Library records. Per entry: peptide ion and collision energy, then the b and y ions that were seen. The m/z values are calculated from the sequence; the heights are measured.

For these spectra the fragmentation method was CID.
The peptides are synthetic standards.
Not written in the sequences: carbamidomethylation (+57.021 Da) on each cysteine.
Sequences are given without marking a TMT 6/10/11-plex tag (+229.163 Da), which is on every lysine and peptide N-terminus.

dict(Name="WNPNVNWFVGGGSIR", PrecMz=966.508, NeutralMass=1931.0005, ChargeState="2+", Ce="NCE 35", data={
    375.235: (1, "y3"),
    416.250: (22, "b1"),
    432.257: (2, "y4"),
    489.278: (4, "y5"),
    530.292: (45, "b2"),
    546.299: (16, "y6"),
    627.345: (5, "b3"),
    645.368: (11, "y7"),
    701.865: (3, "y13++"),
    741.388: (16, "b4"),
    758.886: (2, "y14++"),
    792.436: (19, "y8"),
    840.457: (22, "b5"),
    954.500: (12, "b6"),
    978.516: (13, "y9"),
    1092.558: (32, "y10"),
    1140.579: (14, "b7"),
    1191.627: (13, "y11"),
    1287.647: (15, "b8"),
    1305.670: (6, "y12"),
    1386.716: (18, "b9"),
    1402.723: (100, "y13"),
    1443.737: (4, "b10"),
    1500.759: (3, "b11"),
    1516.766: (49, "y14"),
    1557.780: (3, "b12"),
    1644.812: (4, "b13"),
    1757.896: (9, "b14")
})

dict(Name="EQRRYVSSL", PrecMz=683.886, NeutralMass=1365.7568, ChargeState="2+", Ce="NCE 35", data={
    219.134: (1, "y2"),
    306.166: (1, "y3"),
    359.213: (27, "b1"),
    400.240: (10, "b4++"),
    405.234: (1, "y4"),
    481.772: (7, "b5++"),
    487.271: (8, "b2"),
    504.783: (91, "y8++"),
    531.306: (10, "b6++"),
    568.298: (3, "y5"),
    574.822: (14, "b7++"),
    618.338: (100, "b8++"),
    643.372: (9, "b3"),
    724.399: (15, "y6"),
    799.474: (3, "b4"),
    880.500: (3, "y7"),
    1008.559: (21, "y8")
})

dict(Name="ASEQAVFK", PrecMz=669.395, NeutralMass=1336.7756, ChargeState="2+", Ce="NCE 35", data={
    301.207: (26, "b1"),
    376.276: (51, "y1"),
    388.239: (17, "b2"),
    517.282: (63, "b3"),
    519.295: (2, "y7++"),
    523.344: (100, "y2"),
    622.413: (54, "y3"),
    645.341: (48, "b4"),
    693.450: (40, "y4"),
    716.378: (60, "b5"),
    815.446: (80, "b6"),
    821.508: (51, "y5"),
    950.551: (19, "y6"),
    962.514: (34, "b7"),
    1037.583: (48, "y7")
})

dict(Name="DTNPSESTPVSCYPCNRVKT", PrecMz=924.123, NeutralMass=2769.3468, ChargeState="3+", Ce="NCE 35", data={
    345.197: (8, "b1"),
    446.245: (10, "b2"),
    477.323: (8, "y2"),
    552.313: (17, "y7++"),
    560.288: (40, "b3"),
    576.392: (8, "y3"),
    633.845: (7, "y8++"),
    657.341: (4, "b4"),
    713.860: (5, "y9++"),
    732.493: (1, "y4"),
    744.373: (12, "b5"),
    757.376: (26, "y10++"),
    806.910: (2, "y11++"),
    846.536: (5, "y5"),
    855.437: (59, "y12++"),
    873.415: (36, "b6"),
    905.961: (14, "y13++"),
    949.477: (24, "y14++"),
    960.447: (10, "b7"),
    1006.567: (4, "y6"),
    1013.998: (12, "y15++"),
    1057.514: (3, "y16++"),
    1061.495: (29, "b8"),
    1097.988: (18, "b17++"),
    1103.619: (40, "y7"),
    1106.040: (100, "y17++"),
    1147.523: (14, "b18++"),
    1163.062: (15, "y18++"),
    1213.586: (21, "y19++"),
    1257.616: (12, "b10"),
    1266.683: (14, "y8"),
    1326.151: (3, "b19++"),
    1344.648: (2, "b11"),
    1426.713: (7, "y9"),
    1504.679: (3, "b12"),
    1513.745: (11, "y10"),
    1612.814: (2, "y11"),
    1667.742: (5, "b13"),
    1709.866: (13, "y12"),
    1897.946: (2, "y14")
})

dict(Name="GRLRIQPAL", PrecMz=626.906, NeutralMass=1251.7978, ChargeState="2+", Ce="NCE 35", data={
    300.192: (16, "y3"),
    349.221: (3, "y6++"),
    356.743: (5, "b4++"),
    413.285: (5, "b5++"),
    443.293: (8, "b2"),
    477.314: (29, "b6++"),
    525.840: (13, "b7++"),
    541.334: (13, "y5"),
    556.377: (3, "b3"),
    561.359: (100, "b8++"),
    697.436: (5, "y6"),
    712.478: (5, "b4"),
    810.520: (16, "y7"),
    825.562: (5, "b5")
})

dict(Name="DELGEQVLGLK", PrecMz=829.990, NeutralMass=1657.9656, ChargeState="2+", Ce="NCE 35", data={
    345.197: (42, "b1"),
    376.276: (59, "y1"),
    474.240: (68, "b2"),
    489.360: (22, "y2"),
    546.381: (100, "y3"),
    587.324: (41, "b3"),
    644.345: (26, "b4"),
    659.465: (87, "y4"),
    758.534: (38, "y5"),
    773.388: (67, "b5"),
    886.592: (42, "y6"),
    901.446: (81, "b6"),
    1000.515: (84, "b7"),
    1015.635: (15, "y7"),
    1072.656: (65, "y8"),
    1113.599: (66, "b8"),
    1170.620: (34, "b9"),
    1185.740: (39, "y9"),
    1283.704: (34, "b10"),
    1314.783: (24, "y10")
})

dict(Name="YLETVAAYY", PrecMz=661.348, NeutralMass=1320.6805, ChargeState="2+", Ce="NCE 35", data={
    345.145: (28, "y2"),
    416.182: (5, "y3"),
    487.219: (9, "y4"),
    635.360: (2, "b3"),
    835.476: (16, "b5"),
    906.513: (12, "b6"),
    977.551: (100, "b7"),
    1140.614: (2, "b8")
})

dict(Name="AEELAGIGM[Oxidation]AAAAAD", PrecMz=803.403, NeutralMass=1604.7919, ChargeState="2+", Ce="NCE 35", data={
    347.156: (6, "y4"),
    418.193: (11, "y5"),
    489.230: (11, "y6"),
    559.292: (22, "b3"),
    672.377: (22, "b4"),
    693.287: (67, "y8"),
    743.414: (39, "b5"),
    863.393: (22, "y10"),
    913.519: (100, "b7"),
    934.430: (11, "y11"),
    1117.576: (11, "b9"),
    1188.613: (11, "b10"),
    1259.650: (22, "b11"),
    1330.687: (17, "b12")
})